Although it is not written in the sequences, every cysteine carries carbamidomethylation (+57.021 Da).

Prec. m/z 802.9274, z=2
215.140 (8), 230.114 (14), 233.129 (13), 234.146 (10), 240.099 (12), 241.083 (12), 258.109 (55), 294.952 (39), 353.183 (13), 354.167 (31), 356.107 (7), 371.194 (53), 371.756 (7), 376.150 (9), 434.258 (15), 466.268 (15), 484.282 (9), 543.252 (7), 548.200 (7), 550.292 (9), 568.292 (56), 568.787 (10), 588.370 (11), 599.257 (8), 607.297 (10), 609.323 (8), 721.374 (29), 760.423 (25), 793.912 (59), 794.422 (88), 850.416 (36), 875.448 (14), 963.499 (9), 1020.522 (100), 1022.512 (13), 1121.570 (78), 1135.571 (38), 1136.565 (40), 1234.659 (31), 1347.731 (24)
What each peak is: y2 (234.146), y4 (434.258), y7 (721.374), y8 (850.416), y9 (963.499), y10 (1020.522), y11 (1121.570), y12 (1234.659), y13 (1347.731), b2 (258.109), b3 (371.194), b4 (484.282), y12-NH3^2 (609.323), b2-H2O (240.099), b2-NH3 (241.083), b3-H2O (353.183), b3-NH3 (354.167), b4-H2O (466.268), b5-NH3 (568.292), a2 (230.114), precursor-H2O^2 (793.912), internal LT (215.140)
Top hit: QELLTGIESEASLSK - very high
Mods: none; Precursor error: +6.1 ppm; Backbone bonds with an ion: 9 of 14; Neutral mass: 1603.840 Da

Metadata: The biological source of the sample is Homo sapiens. Fragmentation technique: HCD.